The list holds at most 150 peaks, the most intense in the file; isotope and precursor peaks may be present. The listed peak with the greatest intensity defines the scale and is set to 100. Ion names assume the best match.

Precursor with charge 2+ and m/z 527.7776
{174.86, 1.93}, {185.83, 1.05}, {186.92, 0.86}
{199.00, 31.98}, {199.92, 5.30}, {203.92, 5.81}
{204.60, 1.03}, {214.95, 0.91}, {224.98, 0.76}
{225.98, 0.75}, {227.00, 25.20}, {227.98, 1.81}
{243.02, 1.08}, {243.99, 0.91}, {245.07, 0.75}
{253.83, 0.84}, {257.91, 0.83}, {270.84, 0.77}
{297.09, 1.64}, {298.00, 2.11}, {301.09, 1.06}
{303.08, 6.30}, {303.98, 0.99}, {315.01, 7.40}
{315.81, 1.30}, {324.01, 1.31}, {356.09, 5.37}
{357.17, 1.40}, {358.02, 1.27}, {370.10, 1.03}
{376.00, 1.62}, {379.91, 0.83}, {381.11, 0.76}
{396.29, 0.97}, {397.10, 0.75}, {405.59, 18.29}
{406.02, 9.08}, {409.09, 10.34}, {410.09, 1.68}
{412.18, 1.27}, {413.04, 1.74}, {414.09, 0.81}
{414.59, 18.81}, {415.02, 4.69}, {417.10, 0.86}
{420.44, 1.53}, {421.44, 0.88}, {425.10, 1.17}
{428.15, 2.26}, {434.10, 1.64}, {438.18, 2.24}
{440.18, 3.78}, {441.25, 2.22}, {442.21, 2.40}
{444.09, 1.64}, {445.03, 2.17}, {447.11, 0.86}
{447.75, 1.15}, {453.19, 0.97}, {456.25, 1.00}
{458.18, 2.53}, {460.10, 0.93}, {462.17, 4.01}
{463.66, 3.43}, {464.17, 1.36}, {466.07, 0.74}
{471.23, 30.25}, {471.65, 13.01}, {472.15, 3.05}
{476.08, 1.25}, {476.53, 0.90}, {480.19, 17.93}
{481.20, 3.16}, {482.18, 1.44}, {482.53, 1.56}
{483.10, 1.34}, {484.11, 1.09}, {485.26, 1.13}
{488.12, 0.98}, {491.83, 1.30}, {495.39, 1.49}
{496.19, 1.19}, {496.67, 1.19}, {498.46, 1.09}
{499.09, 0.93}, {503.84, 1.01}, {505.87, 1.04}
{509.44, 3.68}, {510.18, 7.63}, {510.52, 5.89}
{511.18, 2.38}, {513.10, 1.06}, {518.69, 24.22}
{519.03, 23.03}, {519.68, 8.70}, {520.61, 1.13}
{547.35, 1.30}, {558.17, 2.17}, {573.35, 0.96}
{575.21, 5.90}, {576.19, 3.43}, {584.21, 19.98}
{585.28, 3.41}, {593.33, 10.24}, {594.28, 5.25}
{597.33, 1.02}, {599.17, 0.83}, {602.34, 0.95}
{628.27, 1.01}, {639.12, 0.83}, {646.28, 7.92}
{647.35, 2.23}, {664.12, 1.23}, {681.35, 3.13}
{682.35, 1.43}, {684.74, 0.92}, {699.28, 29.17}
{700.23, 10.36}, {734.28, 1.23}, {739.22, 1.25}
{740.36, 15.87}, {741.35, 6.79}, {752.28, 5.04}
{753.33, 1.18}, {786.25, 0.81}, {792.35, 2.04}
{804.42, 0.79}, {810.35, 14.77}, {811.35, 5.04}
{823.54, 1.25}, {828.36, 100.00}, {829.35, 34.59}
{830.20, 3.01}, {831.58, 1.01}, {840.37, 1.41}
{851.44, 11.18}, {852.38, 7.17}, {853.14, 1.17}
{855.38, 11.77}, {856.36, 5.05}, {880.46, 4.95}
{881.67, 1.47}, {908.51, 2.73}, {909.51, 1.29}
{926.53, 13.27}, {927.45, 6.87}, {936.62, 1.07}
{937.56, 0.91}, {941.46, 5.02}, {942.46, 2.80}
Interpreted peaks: 199.00: a2, 414.59: y8²⁺, 440.18: y4, 471.23: b4, 518.69: p-H2O²⁺, 584.21: y6, 585.28: y6+i, 681.35: y7-H2O, 682.35: y7-H2O+i, 699.28: y7, 700.23: y7+i, 752.28: b7, 753.33: b7+i, 810.35: y8-H2O, 828.36: y8, 829.35: y8+i, 851.44: b8, 852.38: b8+i, 880.46: a9, 908.51: b9, 909.51: b9+i, 941.46: y9, 942.46: y9+i
Proposed sequence: LLEDGSHVGK
ID confidence: 99%
Modified residues: none | Molecular formula: C45H75N13O16 | Precursor mass error: -4.6 ppm | Matched intensity: 47% | Bonds covered: 8 of 9 | Observed mass: 1053.541 Da

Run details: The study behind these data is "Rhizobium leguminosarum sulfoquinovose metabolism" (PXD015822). The sample material stems from Rhizobium cf. leguminosarum. Experimental condition: material: whole cell lysate; treatment: sulfoquinovose. The sample was digested using trypsin. Instrument and fragmentation method: LTQ Orbitrap Elite, CID. MS2 resolution: low (0.5 m/z tolerance).